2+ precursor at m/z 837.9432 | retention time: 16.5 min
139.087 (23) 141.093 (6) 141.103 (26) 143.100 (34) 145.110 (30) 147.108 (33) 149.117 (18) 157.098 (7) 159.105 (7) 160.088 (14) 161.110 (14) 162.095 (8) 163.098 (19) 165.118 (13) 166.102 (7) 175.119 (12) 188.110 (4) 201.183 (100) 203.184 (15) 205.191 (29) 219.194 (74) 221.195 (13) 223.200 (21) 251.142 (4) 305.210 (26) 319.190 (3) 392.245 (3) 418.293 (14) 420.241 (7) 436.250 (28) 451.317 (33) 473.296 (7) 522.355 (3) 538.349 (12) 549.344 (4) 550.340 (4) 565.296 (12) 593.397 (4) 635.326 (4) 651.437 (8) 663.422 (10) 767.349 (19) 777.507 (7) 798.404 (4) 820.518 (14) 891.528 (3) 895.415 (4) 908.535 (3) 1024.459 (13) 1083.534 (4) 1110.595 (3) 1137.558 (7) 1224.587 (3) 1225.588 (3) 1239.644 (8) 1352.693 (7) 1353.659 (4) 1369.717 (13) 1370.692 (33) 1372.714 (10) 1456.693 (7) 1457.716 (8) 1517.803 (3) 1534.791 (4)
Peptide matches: {"(itraq8)-MESDQELSK(itraq8)": "near certain"}
Chemical formula: C56[13C]14H119N17[15N]2O25S
Precursor mass error: -2.2 ppm
Intensity explained: 20%
Backbone bonds with an ion: 7 of 8
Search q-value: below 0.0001
Protein match: U5 small nuclear ribonucleoprotein 200 kDa helicase (A0A3Q1FMF9)
Protein positions: 350-358
Species: Acanthochromis polyacanthus
Observed mass: 1673.872 Da
Peaks accounted for: whole tag at 305.21 | b(1) at 436.25 | y(1) at 451.32 | y(2) at 538.35 | b(2) at 565.30 | y(3) at 651.44 | b(4) at 767.35 | b(5) at 895.42 | y(5) at 908.54 | b(6) at 1024.46 | y(7) at 1110.60 | b(7) at 1137.56 | b(8) at 1224.59 | b(8) M+1 at 1225.59 | y(8) at 1239.64

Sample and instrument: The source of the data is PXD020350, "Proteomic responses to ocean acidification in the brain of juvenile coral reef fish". Material from Acanthochromis polyacanthus was analysed. Conditions of this sample: material: whole brain; time: juvenile, 5 weeks old; extract: protein, tryptic peptides, SCX fractionated; mixed channels: control and elevated CO2 (short-term, long-term, inter-generational) for sensitive and tolerant parental phenotypes. Enzymatic digestion was performed using trypsin. The experiment used Q Exactive HF as its mass spectrometer.